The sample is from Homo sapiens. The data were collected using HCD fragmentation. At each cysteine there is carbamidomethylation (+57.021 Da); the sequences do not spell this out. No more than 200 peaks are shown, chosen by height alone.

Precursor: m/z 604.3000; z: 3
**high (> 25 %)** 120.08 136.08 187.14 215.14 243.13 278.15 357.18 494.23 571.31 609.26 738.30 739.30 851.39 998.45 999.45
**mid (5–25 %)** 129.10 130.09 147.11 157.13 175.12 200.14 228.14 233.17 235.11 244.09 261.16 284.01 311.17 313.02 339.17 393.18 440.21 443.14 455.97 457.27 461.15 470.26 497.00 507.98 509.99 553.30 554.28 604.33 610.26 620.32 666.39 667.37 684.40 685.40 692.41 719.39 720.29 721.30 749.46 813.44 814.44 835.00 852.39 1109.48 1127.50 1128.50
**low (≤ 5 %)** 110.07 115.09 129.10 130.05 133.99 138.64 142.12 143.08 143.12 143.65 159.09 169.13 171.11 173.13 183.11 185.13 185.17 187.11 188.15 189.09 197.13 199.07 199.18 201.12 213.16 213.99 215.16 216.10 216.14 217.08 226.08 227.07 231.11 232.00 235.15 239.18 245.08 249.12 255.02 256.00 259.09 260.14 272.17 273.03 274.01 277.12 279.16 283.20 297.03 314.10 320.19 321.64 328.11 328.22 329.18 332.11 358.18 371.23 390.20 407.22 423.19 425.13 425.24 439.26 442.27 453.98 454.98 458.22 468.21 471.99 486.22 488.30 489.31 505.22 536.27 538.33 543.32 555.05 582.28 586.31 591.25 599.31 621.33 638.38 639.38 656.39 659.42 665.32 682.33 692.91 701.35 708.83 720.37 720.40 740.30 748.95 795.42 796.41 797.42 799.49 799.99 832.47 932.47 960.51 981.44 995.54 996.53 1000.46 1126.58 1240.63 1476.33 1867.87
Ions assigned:
* 147.11 = y1 +K
* 278.15 = y2 +M
* 393.18 = y3 +D
* 494.23 = y4 +T
* 609.26 = y5 +D
* 738.30 = y6 +E
* 851.39 = y7 +L
* 998.45 = y8 +F
* 1127.50 = y9 +E
* 215.14 = b2 +TI
* 328.22 = b3 +L
* 457.27 = b4 +E
* 571.31 = b5 +N
* 684.40 = b6 +I
* 813.44 = b7 +E
* 960.51 = b8 +F
* 129.10 = y1-H2O
* 130.09 = y1-NH3
* 260.14 = y2-H2O
* 591.25 = y5-H2O
* 720.29 = y6-H2O
* 1109.48 = y9-H2O
* 197.13 = b2-H2O
* 439.26 = b4-H2O
* 553.30 = b5-H2O
* 554.28 = b5-NH3
* 666.39 = b6-H2O
* 667.37 = b6-NH3
* 795.42 = b7-H2O
* 796.41 = b7-NH3
* 187.14 = a2
* 543.32 = a5
* 189.09 = internal-DT-CO
* 199.07 = internal-DT-H2O
* 200.14 = internal-NI-CO
* 216.10 = internal-EN-CO
* 217.08 = internal-DT
* 226.08 = internal-EN-H2O
* 227.07 = internal-ED-H2O
* 228.14 = internal-NI
* 233.17 = internal-FL-CO
* 243.13 = internal-LE
* 244.09 = internal-EN
* 245.08 = internal-ED
* 249.12 = internal-EF-CO
* 261.16 = internal-FL
* 277.12 = internal-EF
* 314.10 = internal-DTD-H2O
* 332.11 = internal-DTD
* 339.17 = internal-LEN-H2O
* 357.18 = internal-LEN
* 390.20 = internal-IEF
* 461.15 = internal-EDTD
* 470.26 = internal-ILEN
* 486.22 = internal-ENIE
* 120.08 = imm F
* 188.15 = a2 isotope
* 216.14 = b2 isotope
* 279.16 = y2 isotope
* 358.18 = internal-LEN isotope
* 610.26 = y5 isotope
* 685.40 = b6 isotope
* 739.30 = y6 isotope
* 740.30 = y6 2nd isotope
* 814.44 = b7 isotope
* 852.39 = y7 isotope
* 999.45 = y8 isotope
* 1000.46 = y8 2nd isotope
* 1128.50 = y9 isotope
Sequence: TILENIEFLEDTDMK - 0.99
Molecular formula: C79H127N17O29S | Theoretical neutral mass: 1809.8706 Da | Explained intensity: 71% | Cleavages seen: 13 of 14 | Protein: Vascular cell adhesion protein 1 (VCAM1, P19320) | Location: 445-459 | Observed mass: 1809.878 Da | Stretches of unproven order: T1-I2